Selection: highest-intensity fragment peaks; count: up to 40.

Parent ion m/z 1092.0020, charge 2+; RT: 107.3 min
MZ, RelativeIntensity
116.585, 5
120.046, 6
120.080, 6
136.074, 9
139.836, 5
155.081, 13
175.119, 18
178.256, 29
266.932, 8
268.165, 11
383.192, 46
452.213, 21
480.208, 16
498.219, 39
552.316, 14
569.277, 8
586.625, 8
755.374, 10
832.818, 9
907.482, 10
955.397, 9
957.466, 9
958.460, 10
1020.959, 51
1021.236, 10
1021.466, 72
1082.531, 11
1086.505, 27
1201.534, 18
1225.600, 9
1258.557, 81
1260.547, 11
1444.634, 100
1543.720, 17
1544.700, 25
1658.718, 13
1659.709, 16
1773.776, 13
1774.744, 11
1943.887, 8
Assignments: [(175.12, "y1 +R"), (552.32, "y4 +LYT"), (957.47, "y7 +FEE"), (1086.51, "y8 +E"), (1201.53, "y9 +D"), (1258.56, "y10 +G"), (1444.63, "y11 +W"), (1543.72, "y12 +V"), (1658.72, "y13 +D"), (1773.78, "y14 +D"), (1943.89, "y16 +GL"), (1020.96, "y17++ +P"), (155.08, "internal PG"), (268.17, "internal PGL"), (383.19, "internal PGLD"), (498.22, "internal PGLDD"), (120.08, "imm F"), (136.07, "imm Y"), (1021.47, "y17++ 13C"), (1659.71, "y13 13C")]
First choice: AAPGLDDVWGDEFEELYTR - high
Calculated monoisotopic mass: 2181.9855 Da
Precursor mass error: +1.8 ppm
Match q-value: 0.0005
Neutral mass: 2181.989 Da
Cleavage: one end was not made by the enzyme
Order not shown by the fragments: G4-L5, F13-E15, L16-T18

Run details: Sample details: organism: Saccharomyces cerevisiae. Digested with trypsin. The method of fragmentation was HCD.